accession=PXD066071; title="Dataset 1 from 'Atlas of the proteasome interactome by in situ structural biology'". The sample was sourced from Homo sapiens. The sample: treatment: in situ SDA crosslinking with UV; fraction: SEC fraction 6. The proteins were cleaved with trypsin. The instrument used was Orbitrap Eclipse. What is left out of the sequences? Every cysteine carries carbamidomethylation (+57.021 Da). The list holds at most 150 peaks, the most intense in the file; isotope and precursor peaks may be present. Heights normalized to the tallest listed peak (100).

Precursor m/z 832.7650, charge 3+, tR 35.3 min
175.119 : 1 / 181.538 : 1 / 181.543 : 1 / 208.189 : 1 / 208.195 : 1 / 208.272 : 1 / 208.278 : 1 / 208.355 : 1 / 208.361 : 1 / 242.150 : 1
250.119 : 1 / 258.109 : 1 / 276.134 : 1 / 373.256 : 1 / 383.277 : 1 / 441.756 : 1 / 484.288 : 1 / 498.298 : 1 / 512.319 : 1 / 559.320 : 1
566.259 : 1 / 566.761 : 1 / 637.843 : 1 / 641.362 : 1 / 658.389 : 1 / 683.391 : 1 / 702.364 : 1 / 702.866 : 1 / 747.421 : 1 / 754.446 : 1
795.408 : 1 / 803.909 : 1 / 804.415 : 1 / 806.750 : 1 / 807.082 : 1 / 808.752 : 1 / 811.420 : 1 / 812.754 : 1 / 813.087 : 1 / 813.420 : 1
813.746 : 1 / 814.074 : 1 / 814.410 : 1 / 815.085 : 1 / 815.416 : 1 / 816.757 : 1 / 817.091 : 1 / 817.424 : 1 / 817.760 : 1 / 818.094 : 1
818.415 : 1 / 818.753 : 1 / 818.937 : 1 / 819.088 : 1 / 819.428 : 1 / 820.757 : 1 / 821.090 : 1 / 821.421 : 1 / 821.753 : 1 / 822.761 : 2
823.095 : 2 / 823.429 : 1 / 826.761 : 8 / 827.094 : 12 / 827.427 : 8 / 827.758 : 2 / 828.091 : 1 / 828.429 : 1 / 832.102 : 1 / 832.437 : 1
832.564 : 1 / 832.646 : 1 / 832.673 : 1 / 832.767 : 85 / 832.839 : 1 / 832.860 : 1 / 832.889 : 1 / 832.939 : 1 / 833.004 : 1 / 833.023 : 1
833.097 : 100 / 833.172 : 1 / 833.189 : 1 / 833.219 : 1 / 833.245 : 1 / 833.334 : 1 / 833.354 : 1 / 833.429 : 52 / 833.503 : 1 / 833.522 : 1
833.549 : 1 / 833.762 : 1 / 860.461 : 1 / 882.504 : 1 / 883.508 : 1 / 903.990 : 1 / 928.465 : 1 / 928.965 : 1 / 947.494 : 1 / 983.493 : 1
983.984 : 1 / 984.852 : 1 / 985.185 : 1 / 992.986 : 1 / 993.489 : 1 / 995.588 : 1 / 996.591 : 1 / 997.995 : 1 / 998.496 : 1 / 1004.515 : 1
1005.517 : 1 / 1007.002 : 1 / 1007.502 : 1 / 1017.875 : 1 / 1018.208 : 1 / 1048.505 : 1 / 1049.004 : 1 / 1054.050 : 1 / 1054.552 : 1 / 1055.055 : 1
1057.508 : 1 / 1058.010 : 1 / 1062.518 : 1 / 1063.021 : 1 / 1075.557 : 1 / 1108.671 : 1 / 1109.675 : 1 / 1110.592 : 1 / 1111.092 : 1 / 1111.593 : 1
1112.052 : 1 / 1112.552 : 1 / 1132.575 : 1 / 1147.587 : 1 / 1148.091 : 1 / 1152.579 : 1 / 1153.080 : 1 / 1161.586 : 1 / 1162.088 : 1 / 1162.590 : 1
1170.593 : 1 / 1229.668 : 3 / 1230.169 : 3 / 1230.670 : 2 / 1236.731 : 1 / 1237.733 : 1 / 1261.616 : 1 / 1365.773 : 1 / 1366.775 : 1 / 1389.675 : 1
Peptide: unknown
Precursor neutral mass: 2495.273 Da